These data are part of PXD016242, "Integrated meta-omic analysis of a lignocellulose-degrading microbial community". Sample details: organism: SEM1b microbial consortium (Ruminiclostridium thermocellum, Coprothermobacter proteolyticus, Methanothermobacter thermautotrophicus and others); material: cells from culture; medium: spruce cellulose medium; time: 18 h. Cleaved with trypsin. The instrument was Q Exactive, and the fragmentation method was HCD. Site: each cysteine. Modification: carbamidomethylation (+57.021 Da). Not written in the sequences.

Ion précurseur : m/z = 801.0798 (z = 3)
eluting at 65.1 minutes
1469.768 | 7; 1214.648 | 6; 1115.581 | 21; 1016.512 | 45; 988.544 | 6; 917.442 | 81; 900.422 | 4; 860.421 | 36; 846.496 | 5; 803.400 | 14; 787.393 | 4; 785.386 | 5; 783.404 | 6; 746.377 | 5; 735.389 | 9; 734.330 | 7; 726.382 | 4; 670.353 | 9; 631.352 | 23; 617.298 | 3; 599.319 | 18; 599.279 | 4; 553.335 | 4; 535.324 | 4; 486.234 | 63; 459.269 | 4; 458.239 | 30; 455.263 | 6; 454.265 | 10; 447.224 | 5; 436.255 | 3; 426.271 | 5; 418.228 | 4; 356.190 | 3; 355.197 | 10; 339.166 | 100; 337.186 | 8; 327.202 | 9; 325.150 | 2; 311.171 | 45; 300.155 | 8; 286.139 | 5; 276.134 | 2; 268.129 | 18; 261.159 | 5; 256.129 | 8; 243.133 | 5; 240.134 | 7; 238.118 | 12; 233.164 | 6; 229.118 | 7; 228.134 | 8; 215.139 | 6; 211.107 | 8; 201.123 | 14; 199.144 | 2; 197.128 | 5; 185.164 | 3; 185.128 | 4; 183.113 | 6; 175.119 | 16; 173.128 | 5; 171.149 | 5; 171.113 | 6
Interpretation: [-17.0265]-QVGAFLADFPGTVVVGGGDTANAVR, probability 99%
Modifications: cyclisation to pyroglutamate on the N-terminus | Chemical formula: C107H165N29O34 | Precursor mass error: +4.2 ppm | Matched intensity: 87% | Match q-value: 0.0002 | Protein: Phosphoglycerate kinase (pgk, B5Y8I0) | Order not shown by the fragments: Q1-V2, P10-T12, T20-A21, N22-V24
Fragment annotation: 171.113 -> internal-AV; 171.149 -> internal-VV-CO; 173.128 -> internal-TV-CO; 175.119 -> y1; 183.113 -> a2; 185.128 -> internal-LA; 199.144 -> internal-VV; 201.123 -> internal-TV; 211.107 -> b2; 228.134 -> internal-VGA; 233.164 -> internal-FL-CO; 238.118 -> internal-PGT-H2O; 240.134 -> a3; 256.129 -> internal-PGT; 261.159 -> internal-FL; 268.129 -> b3; 276.134 -> internal-GAF; 300.155 -> internal-LAD; 311.171 -> a4; 339.166 -> b4; 355.197 -> internal-PGTV; 356.190 -> internal-ANAV; 447.224 -> internal-FLAD; 454.265 -> internal-PGTVV; 458.239 -> a5; 459.269 -> y4; 486.234 -> b5; 553.335 -> internal-PGTVVV; 599.319 -> b6; 631.352 -> y6; 670.353 -> b7; 726.382 -> y16-H2O²⁺; 735.389 -> y16²⁺; 746.377 -> y7; 785.386 -> b8; 803.400 -> y8; 860.421 -> y9; 900.422 -> y10-NH3; 917.442 -> y10; 1016.512 -> y11; 1115.581 -> y12; 1214.648 -> y13; 1469.768 -> y16